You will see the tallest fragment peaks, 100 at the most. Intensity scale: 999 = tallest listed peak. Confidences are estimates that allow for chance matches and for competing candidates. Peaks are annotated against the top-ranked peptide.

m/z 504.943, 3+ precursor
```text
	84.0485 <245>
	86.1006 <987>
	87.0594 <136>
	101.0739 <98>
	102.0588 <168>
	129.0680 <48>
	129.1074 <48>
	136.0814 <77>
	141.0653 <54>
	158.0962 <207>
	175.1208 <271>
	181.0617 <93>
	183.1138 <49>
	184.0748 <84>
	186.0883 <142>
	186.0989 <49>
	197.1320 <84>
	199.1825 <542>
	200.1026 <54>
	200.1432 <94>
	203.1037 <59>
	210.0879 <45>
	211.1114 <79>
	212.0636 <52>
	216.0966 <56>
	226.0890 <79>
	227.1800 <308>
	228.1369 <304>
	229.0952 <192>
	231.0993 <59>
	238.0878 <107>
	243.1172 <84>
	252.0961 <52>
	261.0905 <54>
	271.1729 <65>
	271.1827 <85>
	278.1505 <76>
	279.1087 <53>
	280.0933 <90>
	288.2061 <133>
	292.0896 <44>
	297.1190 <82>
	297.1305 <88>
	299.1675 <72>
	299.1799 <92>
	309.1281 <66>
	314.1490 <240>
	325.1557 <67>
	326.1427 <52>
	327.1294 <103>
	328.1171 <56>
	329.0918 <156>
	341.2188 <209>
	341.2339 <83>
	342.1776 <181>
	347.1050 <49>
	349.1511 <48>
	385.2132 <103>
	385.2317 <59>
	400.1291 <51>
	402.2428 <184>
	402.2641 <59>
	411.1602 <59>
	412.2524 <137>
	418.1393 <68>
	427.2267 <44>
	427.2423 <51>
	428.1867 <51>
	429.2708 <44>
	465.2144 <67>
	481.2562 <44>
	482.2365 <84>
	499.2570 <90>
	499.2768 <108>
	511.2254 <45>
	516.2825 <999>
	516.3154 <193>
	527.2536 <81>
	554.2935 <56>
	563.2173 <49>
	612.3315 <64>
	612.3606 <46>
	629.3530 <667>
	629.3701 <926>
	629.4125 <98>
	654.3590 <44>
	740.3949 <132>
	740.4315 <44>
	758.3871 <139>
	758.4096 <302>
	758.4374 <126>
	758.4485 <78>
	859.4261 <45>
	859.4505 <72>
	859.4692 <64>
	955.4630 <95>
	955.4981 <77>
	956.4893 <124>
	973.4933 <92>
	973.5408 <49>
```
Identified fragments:
mz,ion
175.1208,y1
288.2061,y2
402.2428,y3
516.2825,y4
629.3701,y5
758.4096,y6
859.4692,y7
973.4933,y8
341.2188,b3
412.2524,b4
654.3590,b6
271.1729,y2-NH3
385.2132,y3-NH3
499.2570,y4-NH3
740.3949,y6-H2O
955.4981,y8-H2O
956.4893,y8-NH3
199.1825,a2
499.2768,parent-NH3^3
299.1675,int(INA)
342.1776,int(INN)
427.2267,int(INAQ)
428.1867,int(NAQN)
Leading candidate: IINAQNTEINNLR
Certainty: confident
Elemental formula: C63H109N21O22; Bonds covered: 10 of 12; Organism: Helicobacter pylori; Observed mass: 1511.807 Da; Residues whose order the peaks leave open: I1-N3

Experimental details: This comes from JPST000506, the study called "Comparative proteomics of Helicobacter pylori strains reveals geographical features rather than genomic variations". Digestion enzyme: trypsin.